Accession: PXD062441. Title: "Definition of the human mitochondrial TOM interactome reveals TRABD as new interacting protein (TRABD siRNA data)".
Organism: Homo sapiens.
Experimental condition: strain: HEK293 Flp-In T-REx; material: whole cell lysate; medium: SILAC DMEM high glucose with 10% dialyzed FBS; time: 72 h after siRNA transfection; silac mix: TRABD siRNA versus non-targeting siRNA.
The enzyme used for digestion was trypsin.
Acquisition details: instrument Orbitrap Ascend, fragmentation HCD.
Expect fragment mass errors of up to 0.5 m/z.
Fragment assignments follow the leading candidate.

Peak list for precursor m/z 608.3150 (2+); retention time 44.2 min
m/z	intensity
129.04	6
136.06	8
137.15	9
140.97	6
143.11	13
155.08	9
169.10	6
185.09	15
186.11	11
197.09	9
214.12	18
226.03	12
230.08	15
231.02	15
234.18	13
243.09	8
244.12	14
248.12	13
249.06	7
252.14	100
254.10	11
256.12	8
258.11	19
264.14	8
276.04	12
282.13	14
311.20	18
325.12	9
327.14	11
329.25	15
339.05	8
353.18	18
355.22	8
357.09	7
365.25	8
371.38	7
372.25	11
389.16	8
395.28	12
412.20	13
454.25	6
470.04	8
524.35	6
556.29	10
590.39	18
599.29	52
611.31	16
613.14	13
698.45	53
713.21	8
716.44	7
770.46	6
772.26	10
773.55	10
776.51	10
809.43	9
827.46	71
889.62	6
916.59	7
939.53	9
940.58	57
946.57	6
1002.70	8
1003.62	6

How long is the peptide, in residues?
The peptide has 10 residues.

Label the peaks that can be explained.
y1 185.09 | a2 248.12 | b2-H2O 258.11 | y2-H2O 264.14 | b2 276.04 | y2 282.13 | b3-NH3 372.25 | b3 389.16 | y3 395.28 | y4 524.35 | precursor-H2O++ 599.29 | y5 611.31 | y6 698.45 | y7-H2O 809.43 | y7 827.46 | y8 940.58

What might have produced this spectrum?
QFLESSELPR[Label:13C(6)15N(4)], near certain, 99%

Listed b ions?
b2 and b3.

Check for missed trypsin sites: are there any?
The peptide contains none.